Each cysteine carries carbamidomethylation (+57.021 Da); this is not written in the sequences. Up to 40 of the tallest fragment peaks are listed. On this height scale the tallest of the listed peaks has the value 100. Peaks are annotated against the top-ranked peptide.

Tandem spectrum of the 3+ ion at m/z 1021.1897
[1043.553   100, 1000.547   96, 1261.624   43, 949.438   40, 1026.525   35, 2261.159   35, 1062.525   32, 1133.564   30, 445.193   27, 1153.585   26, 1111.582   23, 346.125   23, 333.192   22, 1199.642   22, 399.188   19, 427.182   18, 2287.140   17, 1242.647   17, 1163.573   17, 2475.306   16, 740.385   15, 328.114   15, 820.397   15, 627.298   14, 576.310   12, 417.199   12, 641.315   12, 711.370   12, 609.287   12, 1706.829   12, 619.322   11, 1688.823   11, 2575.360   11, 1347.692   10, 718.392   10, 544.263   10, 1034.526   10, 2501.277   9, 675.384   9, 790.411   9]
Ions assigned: no assignments
Shortlist: no reliable match

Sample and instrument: The sample was obtained from Enterobacter cloacae. Conditions of this sample: strain: ATCC 23355; material: cell lysate; extract: streptavidin enrichment of click-labelled proteins. The proteins were cleaved with trypsin. Run on Q Exactive Plus. These are deconvoluted peaks, so an ion of higher charge, the precursor included, can appear at its 1+ m/z.